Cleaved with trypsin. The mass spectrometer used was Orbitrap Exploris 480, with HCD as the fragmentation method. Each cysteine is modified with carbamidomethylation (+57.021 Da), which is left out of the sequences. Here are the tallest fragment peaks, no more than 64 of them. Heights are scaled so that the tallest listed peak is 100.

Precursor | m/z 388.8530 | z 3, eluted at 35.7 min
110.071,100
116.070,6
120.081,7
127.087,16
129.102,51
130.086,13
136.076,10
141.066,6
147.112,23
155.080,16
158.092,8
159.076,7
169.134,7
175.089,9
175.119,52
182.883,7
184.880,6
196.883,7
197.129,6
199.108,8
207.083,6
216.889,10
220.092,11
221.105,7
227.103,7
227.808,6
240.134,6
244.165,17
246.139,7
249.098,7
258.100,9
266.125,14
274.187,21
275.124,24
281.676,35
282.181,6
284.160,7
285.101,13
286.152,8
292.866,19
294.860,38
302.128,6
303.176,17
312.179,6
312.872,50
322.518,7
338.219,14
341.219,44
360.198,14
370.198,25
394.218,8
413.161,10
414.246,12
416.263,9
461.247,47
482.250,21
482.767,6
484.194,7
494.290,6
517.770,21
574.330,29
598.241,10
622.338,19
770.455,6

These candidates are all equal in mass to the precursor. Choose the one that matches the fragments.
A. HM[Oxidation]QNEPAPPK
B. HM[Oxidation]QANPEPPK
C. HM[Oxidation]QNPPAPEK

B, i.e. HM[Oxidation]QANPEPPK.

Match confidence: 99%
Peak labels: H immonium = 110.071 | y1-18 = 129.102 | y3 = 341.219 | y1 = 147.112 | y2 = 244.165 | b2 = 285.101 | y1-17 = 130.086 | b5 = 598.241 | b3 = 413.161 | b4 = 484.194 | y5^2 = 284.160 | b2-64 = 221.105 | b3^2 = 207.083
Probably co-isolated: HQKPVLTGQR, 3+, precursor 388.56. Ions: y1 = 175.119 | b2 = 266.125 | y2 = 303.176 | y3 = 360.198 | b3 = 394.218 | y4 = 461.247 | y5 = 574.330 | y7 = 770.455